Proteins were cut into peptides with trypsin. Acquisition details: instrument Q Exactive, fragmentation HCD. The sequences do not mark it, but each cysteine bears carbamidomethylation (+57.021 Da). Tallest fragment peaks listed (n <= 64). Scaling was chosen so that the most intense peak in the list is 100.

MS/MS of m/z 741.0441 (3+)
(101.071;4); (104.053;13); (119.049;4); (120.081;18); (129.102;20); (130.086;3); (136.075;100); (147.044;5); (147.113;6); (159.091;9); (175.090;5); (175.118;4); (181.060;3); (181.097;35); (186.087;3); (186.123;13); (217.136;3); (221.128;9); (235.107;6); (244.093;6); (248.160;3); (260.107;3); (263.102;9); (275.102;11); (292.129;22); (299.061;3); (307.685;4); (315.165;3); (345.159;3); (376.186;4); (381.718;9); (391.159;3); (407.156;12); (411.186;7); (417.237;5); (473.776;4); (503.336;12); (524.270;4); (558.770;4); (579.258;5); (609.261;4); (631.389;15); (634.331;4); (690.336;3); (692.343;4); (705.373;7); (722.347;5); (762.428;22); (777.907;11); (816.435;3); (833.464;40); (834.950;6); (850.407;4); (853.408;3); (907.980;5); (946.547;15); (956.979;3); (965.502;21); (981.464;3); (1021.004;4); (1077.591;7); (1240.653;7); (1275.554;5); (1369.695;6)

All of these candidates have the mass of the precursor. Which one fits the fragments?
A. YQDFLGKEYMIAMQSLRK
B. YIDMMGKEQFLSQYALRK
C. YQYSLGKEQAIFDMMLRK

YQDFLGKEYMIAMQSLRK, labeled A.

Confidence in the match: 0.99
Ions assigned: 136.08 imm. Y, 833.46 y(7), 762.43 y(6), 292.13 b(2), 965.50 y(16)²⁺, 129.10 y(1)-H2O, 120.08 imm. F, 631.39 y(5), 946.55 y(8), 186.12 internal GK, 104.05 imm. M, 407.16 b(3), 275.10 b(2)-NH3, 777.91 y(13)²⁺, 263.10 internal DF, 381.72 y(6)²⁺, 1077.59 y(9), 1240.65 y(10), 235.11 internal DF-CO, 244.09 internal QD, 147.11 y(1), 1369.70 y(11), 417.24 y(7)²⁺, 907.98 y(15)²⁺, 101.07 imm. Q, 376.19 internal DFL, 473.78 y(8)²⁺, 307.69 y(5)-NH3²⁺, 130.09 y(1)-NH3, 391.16 internal QDF, 981.46 b(8), 315.17 internal GKE, 260.11 internal MQ, 816.44 y(7)-NH3, 956.98 y(16)-NH3²⁺